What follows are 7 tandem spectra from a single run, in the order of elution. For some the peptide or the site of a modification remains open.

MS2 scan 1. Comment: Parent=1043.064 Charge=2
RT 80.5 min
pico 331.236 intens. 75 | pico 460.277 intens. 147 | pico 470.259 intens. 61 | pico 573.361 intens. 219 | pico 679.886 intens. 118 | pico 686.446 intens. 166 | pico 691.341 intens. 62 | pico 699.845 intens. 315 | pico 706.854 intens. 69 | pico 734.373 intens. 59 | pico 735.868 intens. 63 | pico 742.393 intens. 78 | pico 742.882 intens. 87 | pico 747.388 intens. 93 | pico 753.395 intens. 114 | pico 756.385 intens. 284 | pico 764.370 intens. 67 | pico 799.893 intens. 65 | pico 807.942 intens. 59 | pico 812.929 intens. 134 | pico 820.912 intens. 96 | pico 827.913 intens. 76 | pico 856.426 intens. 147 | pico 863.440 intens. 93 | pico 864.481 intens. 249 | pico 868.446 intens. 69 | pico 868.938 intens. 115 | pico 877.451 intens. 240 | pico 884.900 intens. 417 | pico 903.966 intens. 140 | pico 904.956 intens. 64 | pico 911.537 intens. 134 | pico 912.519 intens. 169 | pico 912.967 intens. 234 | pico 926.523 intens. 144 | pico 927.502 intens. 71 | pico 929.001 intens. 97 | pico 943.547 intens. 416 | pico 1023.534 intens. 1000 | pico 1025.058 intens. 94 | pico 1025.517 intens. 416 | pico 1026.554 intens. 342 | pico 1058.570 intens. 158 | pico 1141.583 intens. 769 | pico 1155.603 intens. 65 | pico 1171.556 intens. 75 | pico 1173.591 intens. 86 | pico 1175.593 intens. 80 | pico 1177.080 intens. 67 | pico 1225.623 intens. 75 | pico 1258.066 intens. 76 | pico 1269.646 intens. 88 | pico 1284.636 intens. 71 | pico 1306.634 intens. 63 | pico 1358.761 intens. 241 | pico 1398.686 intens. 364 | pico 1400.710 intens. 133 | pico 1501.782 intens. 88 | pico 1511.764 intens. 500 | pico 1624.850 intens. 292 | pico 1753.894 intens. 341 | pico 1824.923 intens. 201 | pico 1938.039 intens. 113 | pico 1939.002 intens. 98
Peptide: VQEILTARDDQEILEALK via the M+1 peak
How sure: 99%
Peak labels:
y(3)	331.236
y(4)	460.277
b(4)	470.259
y(5)	573.361
y(6)	686.446
b(12)-NH3^2+	691.341
b(12)^2+	699.845
y(13)-H2O^2+	742.393
y(13)-NH3^2+	742.882
b(13)-H2O^2+	747.388
b(13)^2+	756.385
y(14)^2+	807.942
b(14)^2+	812.929
y(15)^2+	864.481
b(15)-H2O^2+	868.446
b(15)-NH3^2+	868.938
b(15)^2+	877.451
b(16)-H2O^2+	903.966
b(8)	911.537
b(16)^2+	912.967
y(8)-NH3	926.523
y(16)^2+	929.001
y(8)	943.547
b(9)	1026.554
y(9)	1058.570
b(10)	1141.583
y(10)-H2O	1155.603
y(10)	1173.591
b(11)	1269.646
b(12)	1398.686
y(13)	1501.782
b(13)	1511.764
b(14)	1624.850
b(15)	1753.894
b(16)	1824.923
b(17)	1938.039

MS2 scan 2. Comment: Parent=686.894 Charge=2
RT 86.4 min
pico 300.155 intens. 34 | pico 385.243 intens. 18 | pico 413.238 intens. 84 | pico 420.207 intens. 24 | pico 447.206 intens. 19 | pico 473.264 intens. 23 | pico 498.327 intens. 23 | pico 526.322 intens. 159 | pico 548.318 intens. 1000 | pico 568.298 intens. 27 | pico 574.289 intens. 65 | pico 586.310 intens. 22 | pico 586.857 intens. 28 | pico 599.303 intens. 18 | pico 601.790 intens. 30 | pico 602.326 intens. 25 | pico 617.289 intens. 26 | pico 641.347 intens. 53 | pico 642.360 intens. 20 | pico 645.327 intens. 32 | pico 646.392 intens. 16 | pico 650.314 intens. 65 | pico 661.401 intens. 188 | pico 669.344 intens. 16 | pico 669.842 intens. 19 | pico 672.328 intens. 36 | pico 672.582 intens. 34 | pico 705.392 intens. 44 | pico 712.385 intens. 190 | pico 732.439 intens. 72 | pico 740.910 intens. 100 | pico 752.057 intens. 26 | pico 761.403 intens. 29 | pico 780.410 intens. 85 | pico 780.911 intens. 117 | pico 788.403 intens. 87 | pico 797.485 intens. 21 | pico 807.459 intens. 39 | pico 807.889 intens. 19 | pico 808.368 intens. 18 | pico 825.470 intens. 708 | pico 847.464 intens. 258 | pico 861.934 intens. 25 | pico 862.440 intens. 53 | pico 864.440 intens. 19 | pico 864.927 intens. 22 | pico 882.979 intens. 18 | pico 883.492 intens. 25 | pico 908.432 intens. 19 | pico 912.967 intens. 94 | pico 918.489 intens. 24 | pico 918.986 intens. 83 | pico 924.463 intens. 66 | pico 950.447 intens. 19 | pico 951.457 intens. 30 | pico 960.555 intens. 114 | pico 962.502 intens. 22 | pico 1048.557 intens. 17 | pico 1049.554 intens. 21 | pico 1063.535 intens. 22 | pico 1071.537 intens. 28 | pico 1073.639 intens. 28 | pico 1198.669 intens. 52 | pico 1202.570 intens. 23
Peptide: AQ(deam)VLIDALPYIR
How sure: 98%
Peak labels:
b(3)	300.155
a(4)	385.243
b(4)	413.238
a(5)	498.327
b(5)	526.322
y(4)	548.318
y(10)^2+	586.857
b(6)	641.347
y(5)	661.401
b(7)	712.385
y(6)	732.439
b(8)-H2O	807.459
b(8)	825.470
y(7)	847.464
y(8)	960.555
y(9)	1073.639
b(11)	1198.669

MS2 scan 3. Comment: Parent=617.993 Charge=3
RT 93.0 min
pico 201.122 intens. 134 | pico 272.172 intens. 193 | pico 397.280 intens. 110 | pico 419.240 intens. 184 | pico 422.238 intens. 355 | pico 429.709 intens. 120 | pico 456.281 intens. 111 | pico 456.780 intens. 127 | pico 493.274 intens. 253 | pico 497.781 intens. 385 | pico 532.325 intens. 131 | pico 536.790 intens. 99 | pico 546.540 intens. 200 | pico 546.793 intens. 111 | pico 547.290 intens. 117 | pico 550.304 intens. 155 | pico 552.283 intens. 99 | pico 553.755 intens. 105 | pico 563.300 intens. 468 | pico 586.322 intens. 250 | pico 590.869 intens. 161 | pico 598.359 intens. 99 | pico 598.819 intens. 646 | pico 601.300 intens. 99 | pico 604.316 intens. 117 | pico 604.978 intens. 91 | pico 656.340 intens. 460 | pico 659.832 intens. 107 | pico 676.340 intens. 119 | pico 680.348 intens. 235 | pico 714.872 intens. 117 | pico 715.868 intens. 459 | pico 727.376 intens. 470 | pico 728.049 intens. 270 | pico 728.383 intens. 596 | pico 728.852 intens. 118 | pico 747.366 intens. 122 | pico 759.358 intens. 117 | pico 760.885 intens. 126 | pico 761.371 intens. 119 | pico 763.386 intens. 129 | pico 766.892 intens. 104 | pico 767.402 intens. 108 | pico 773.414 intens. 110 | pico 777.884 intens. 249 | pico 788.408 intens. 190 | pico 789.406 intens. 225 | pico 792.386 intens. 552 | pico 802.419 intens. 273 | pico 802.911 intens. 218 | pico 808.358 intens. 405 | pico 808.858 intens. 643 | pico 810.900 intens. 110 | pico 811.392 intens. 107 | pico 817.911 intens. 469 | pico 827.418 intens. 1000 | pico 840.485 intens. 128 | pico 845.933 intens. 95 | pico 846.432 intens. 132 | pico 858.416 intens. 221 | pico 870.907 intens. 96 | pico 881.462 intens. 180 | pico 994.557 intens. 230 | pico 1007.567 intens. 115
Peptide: unknown

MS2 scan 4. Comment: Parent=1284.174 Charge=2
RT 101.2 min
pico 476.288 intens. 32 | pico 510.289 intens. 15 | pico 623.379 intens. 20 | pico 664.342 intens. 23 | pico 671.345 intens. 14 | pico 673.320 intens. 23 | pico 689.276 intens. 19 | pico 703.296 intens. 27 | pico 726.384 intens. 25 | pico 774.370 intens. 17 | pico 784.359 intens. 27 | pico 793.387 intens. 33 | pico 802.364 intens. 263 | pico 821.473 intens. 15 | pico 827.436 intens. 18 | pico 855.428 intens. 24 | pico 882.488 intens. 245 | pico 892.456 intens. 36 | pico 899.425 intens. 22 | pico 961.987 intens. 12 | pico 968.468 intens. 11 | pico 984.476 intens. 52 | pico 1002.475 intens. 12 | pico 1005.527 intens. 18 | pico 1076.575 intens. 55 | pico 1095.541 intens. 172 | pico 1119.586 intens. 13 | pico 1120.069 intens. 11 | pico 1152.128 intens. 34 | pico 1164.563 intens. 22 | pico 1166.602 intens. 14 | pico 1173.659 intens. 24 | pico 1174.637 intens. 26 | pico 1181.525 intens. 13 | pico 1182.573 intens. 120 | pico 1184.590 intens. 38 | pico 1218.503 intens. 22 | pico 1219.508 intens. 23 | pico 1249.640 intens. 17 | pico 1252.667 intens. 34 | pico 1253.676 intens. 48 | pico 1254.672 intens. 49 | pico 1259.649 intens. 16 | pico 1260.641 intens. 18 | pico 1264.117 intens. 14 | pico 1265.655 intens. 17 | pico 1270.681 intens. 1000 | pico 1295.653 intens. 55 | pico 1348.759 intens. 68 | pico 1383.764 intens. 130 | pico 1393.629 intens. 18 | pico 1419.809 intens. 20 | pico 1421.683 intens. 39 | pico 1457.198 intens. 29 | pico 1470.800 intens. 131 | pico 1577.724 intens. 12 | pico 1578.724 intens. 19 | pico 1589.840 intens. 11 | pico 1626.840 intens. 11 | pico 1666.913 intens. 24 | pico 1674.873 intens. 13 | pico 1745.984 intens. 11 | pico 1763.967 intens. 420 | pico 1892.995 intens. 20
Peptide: VVELCEEPPVSIPPAIVEMSTIGR via the M+2 peak
How sure: 99%
Peak labels:
internal PAIVE	510.289
y(6)	664.342
b(6)	673.320
a(7)	774.370
b(7)-H2O	784.359
y(7)	793.387
b(7)	802.364
y(17)^2+	882.488
y(8)	892.456
b(8)	899.425
y(9)	1005.527
y(10)	1076.575
b(10)	1095.541
y(21)^2+	1119.586
b(11)-H2O	1164.563
b(11)	1182.573
y(12)-H2O	1252.667
y(12)-H2O iso1	1253.676
y(12)-H2O iso2	1254.672
y(12)	1270.681
b(12)	1295.653
y(13)	1383.764
y(14)	1470.800
y(16)	1666.913
y(17)	1763.967
y(18)	1892.995

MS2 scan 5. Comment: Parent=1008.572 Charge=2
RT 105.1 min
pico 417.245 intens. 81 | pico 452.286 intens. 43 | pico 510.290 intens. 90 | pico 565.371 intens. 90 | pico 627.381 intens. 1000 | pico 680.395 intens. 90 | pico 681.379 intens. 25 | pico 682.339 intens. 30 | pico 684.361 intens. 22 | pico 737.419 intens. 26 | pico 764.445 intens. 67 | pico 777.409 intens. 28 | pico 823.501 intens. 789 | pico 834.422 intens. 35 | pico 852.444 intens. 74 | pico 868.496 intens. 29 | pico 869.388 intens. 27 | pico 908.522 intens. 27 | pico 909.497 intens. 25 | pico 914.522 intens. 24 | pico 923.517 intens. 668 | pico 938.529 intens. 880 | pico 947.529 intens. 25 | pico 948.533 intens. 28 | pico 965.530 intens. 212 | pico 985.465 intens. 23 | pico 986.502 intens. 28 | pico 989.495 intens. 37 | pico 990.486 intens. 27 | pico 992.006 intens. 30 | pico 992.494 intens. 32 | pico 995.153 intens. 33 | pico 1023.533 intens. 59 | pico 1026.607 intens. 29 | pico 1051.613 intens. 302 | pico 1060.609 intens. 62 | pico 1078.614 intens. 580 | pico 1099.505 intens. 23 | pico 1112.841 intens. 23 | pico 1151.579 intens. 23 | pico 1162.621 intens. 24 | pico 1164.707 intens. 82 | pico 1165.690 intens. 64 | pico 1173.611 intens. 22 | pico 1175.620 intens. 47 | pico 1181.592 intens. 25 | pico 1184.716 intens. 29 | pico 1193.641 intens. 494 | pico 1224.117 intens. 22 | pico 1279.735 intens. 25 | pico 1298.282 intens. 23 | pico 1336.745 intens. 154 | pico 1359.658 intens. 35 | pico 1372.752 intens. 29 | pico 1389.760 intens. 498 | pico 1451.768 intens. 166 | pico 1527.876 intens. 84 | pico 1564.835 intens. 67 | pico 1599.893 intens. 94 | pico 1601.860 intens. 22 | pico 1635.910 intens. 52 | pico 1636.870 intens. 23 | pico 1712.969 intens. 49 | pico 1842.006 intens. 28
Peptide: GIPIAIN(deam)GDLLDPVPLLER
How sure: 99%
Peak labels:
y(3)	417.245
b(5)	452.286
internal PIAIN(deam)	510.290
b(6)	565.371
y(5)	627.381
b(7)	680.395
b(8)	737.419
y(7)	823.501
b(9)	852.444
y(17)-H2O^2+	914.522
y(17)^2+	923.517
y(8)	938.529
b(10)	965.530
y(9)	1051.613
b(11)-H2O	1060.609
b(11)	1078.614
y(10)	1164.707
b(12)-H2O	1175.620
b(12)	1193.641
y(11)	1279.735
y(12)	1336.745
b(14)	1389.760
y(13)	1451.768
b(16)	1599.893
b(17)	1712.969
b(18)	1842.006

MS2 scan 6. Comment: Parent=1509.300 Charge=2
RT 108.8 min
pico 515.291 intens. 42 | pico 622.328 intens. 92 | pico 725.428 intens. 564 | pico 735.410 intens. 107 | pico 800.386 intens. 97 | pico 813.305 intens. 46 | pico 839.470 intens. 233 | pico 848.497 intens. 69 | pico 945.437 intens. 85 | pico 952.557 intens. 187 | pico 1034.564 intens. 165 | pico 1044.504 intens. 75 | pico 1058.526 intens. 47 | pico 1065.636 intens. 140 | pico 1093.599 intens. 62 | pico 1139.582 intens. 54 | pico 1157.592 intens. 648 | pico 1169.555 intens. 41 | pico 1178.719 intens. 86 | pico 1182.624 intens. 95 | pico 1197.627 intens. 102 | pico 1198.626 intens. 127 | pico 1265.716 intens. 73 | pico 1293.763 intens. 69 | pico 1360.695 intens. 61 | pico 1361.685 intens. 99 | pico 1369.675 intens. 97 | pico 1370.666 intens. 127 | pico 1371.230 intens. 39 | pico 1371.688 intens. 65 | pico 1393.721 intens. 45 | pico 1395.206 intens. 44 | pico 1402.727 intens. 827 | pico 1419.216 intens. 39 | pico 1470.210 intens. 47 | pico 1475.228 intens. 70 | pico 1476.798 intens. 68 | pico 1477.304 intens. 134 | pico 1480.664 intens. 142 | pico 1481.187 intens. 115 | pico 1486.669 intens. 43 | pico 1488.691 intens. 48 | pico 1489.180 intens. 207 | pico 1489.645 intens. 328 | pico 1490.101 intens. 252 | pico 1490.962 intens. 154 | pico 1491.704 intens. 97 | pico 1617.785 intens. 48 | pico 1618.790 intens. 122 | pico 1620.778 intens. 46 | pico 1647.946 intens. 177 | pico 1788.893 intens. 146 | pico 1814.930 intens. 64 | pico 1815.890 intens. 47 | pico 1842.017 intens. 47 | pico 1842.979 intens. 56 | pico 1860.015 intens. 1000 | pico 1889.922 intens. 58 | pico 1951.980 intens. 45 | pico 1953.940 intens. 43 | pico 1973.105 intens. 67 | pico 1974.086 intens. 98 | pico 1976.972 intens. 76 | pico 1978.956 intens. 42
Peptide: IVPVEDM(ox)PFLPDGTPVDIILNPLGVPSR via the M+1 peak
How sure: 90%
Peak labels:
y(5)	515.291
y(7)	725.428
b(7)	800.386
y(8)	839.470
y(9)	952.557
b(9)	1044.504
y(10)	1065.636
b(10)-H2O	1139.582
b(10)	1157.592
y(11)	1178.719
y(22)^2+	1182.624
y(12)	1293.763
b(12)	1369.675
b(12) iso1	1370.666
y(26)-H2O^2+	1393.721
y(26)^2+	1402.727
p-CH4SO^2+	1476.798
p-CH4SO^2+ iso1	1477.304
y(16)	1647.946
y(18)-H2O	1842.017
y(18)-NH3	1842.979
y(18)	1860.015
b(18)	1951.980
y(19)	1973.105

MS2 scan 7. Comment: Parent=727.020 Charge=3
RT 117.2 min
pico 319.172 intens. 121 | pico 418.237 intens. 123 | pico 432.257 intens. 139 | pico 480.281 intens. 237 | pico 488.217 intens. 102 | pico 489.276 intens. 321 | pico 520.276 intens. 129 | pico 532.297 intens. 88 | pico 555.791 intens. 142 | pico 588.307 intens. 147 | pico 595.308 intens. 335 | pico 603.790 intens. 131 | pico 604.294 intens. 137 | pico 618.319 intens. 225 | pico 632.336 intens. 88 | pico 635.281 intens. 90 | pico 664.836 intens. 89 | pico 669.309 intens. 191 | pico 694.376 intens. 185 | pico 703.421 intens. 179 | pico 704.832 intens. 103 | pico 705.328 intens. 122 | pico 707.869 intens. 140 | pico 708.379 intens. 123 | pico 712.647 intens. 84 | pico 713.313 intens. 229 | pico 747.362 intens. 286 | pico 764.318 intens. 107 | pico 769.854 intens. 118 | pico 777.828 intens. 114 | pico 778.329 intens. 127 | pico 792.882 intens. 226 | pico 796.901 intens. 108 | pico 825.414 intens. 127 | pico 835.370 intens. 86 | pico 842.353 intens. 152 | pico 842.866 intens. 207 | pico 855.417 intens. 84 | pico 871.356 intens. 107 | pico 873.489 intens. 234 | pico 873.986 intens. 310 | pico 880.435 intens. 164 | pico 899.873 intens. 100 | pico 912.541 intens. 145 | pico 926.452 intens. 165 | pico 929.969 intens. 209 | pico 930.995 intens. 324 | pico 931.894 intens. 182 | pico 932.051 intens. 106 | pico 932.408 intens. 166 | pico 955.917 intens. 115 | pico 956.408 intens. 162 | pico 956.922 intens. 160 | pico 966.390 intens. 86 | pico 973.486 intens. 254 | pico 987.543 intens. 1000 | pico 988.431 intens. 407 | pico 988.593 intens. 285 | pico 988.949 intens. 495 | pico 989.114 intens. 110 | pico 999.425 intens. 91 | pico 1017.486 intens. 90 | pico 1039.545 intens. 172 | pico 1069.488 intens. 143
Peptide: EAQENVALAIADQ(deam)MVDYLGK
How sure: 85%
Peak labels:
y(4)	480.281
y(5)	595.308
y(6)	694.376
y(7)	825.414
b(8)	855.417
b(9)	926.452
b(10)	1039.545
y(9)	1069.488

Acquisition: Digestion of the proteins employed trypsin. Data were collected with CID fragmentation on LTQ Orbitrap Velos.